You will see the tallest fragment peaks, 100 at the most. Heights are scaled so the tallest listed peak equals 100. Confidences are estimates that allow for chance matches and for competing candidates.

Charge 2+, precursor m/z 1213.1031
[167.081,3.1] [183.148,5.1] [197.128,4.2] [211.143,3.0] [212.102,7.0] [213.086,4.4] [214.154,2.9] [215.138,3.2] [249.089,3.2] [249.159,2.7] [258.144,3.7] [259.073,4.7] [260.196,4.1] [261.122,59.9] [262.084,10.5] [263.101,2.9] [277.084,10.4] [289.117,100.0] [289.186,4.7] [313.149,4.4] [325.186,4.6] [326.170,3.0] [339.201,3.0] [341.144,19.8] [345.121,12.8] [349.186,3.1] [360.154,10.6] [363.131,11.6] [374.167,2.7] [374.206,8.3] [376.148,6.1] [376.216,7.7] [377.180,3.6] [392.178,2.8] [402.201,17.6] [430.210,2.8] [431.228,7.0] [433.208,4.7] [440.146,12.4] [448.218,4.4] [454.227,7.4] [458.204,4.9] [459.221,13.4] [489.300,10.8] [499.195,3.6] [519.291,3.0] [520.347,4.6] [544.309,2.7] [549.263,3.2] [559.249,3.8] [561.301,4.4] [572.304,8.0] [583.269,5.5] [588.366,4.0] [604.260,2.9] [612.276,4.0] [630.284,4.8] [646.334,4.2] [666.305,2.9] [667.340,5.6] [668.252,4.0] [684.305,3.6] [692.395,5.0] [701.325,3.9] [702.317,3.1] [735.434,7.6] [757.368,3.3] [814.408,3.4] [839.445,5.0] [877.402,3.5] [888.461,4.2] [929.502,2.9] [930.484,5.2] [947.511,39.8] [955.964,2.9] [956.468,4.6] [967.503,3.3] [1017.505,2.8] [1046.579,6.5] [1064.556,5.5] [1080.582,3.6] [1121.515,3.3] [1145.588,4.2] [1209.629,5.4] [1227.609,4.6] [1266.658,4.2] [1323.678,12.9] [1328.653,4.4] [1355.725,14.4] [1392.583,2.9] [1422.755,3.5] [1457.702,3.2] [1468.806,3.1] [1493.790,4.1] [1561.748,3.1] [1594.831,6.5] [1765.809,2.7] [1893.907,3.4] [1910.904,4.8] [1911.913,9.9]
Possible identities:
1. [Delta:H(2)C(2)]-DFILPNELETYDEKGDFLIK (fairly confident, 85%)
PTMs: an acetaldehyde adduct on the N-terminus | Bond coverage: 10 of 19 | Source protein: Homogentisate 1,2-dioxygenase (Fjoh_0728, A5FM05) | Taxon: Flavobacterium johnsoniae | Measured neutral mass: 2424.192 Da | Order taken from the database: D1-F2, P5-L8, D12-K14, G15-D16, F17-L18, I19-K20
Fragment ions: 260.196 y2; 261.122 a2; 289.117 b2; 325.186 LPN internal; 341.144 PNE internal; 374.206 a3; 402.201 b3; 433.208 GDFL internal; 448.218 KGDF internal; 454.227 LPNE internal; 520.347 y4; 583.269 PNELE internal; 692.395 y6; 955.964 y16++; 956.468 y16++ isotope; 1064.556 y9; 1227.609 y10; 1328.653 y11; 1457.702 y12; 1893.907 y16-NH3

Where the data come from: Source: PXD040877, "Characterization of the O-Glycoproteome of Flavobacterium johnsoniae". The material is from Flavobacterium johnsoniae UW101. Sample details: strain: UW101; material: soluble fraction; extract: SDS-PAGE gel bands, trypsin digest. Digestion of the proteins employed trypsin. These spectra were measured on Orbitrap Fusion Lumos.